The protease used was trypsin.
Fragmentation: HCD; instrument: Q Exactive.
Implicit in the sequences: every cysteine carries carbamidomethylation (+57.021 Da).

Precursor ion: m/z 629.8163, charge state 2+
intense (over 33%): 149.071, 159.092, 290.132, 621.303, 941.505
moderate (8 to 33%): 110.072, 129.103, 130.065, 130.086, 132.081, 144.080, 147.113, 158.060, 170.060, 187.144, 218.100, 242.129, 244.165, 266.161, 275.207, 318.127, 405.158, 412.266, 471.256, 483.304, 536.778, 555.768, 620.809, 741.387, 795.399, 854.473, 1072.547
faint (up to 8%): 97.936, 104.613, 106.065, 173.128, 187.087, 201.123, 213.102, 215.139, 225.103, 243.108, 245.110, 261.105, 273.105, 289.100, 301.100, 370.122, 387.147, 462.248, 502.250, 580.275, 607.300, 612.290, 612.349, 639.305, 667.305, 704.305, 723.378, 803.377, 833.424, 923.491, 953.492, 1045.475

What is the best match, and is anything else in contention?
WMSLEEAHKK [0.99]

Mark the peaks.
mz,ion
941.505,y8+
159.092,Imm-W
290.132,a2+
621.303,precursor-NH3++
318.127,b2+
1072.547,y9+
129.103,y1-H2O+
471.256,y8++
741.387,y6+
147.113,y1+
266.161,internal HK
854.473,y7+
110.072,Imm-H
536.778,y9++
412.266,y3+
405.158,b3+
483.304,y4+
275.207,y2+
620.809,precursor-H2O++
130.086,y1-NH3+
173.128,internal SL-CO
387.147,b3-H2O+
923.491,y8-H2O+
201.123,internal SL
612.349,y5+
462.248,y8-H2O++
723.378,y6-H2O+